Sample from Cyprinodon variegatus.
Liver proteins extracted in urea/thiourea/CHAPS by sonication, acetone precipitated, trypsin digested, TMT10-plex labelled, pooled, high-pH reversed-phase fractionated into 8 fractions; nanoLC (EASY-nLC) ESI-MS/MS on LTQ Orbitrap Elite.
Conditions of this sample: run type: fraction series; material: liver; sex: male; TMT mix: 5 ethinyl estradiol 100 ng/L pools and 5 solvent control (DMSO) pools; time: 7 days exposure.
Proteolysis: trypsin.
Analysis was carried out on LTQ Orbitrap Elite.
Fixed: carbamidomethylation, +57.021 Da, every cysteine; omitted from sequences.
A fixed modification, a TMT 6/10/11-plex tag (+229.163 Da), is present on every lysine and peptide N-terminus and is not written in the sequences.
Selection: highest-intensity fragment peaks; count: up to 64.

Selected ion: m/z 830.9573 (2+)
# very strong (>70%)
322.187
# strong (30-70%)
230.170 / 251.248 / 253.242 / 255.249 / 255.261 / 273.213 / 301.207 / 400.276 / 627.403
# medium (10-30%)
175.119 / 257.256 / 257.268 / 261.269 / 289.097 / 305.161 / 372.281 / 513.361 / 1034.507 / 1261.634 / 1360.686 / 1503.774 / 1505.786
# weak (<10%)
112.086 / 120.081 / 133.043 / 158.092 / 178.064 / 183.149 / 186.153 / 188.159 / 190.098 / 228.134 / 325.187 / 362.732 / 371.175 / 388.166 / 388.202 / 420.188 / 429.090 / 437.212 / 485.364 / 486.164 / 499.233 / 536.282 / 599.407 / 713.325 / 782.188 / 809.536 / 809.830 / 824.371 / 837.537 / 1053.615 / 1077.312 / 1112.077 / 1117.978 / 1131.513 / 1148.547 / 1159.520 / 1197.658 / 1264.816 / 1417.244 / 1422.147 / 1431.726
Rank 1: AVLNPLCQVDFR
Probability correct: 0.99
Could also be: none in contention
Molecular formula: C71[13C]4H122N19[15N]O20S; Precursor mass error: +1.9 ppm; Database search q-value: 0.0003
Matched peaks:
- immonium R-NH3, 112.086
- immonium F, 120.081
- immonium C(cam), 133.043
- y1-NH3, 158.092
- y1, 175.119
- int. LN, 228.134
- whole tag, 230.170
- a1, 273.213
- int. CQ, 289.097
- b1, 301.207
- y2-NH3, 305.161
- y2, 322.187
- int. LNP, 325.187
- int. PLC, 371.175
- a2, 372.281
- int. CQV, 388.166
- b2, 400.276
- y3-NH3, 420.188
- y3, 437.212
- a3, 485.364
- int. PLCQ, 499.233
- b3, 513.361
- y4, 536.282
- a4, 599.407
- b4, 627.403
- int. PLCQVD, 713.325
- y6, 824.371
- b6, 837.537
- y8, 1034.507
- y9, 1148.547
- y10, 1261.634